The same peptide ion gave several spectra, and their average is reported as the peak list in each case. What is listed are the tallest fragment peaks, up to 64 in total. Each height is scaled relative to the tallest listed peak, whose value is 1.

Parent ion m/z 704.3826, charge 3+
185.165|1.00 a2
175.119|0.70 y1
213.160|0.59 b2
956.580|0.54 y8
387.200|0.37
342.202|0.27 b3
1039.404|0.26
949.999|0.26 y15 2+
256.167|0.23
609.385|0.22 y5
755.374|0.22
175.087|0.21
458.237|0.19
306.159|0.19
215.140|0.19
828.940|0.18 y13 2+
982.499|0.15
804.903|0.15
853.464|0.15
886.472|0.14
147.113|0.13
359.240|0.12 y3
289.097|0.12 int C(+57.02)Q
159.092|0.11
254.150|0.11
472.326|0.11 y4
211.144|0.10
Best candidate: LVEIC(+57.02)QQHFPHLHILAR
Probability: 99%
Modifications: carbamidomethylation on C5
Elemental formula: C96H151N29O23S
Calculated monoisotopic mass: 2110.1258 Da
Explained intensity: 58%
Source protein: Glutathione-regulated potassium-efflux system protein KefB (kefB, P45522)
Organism: Escherichia coli

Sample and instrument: Taxon: Escherichia coli. MS/MS fragmentation: HCD.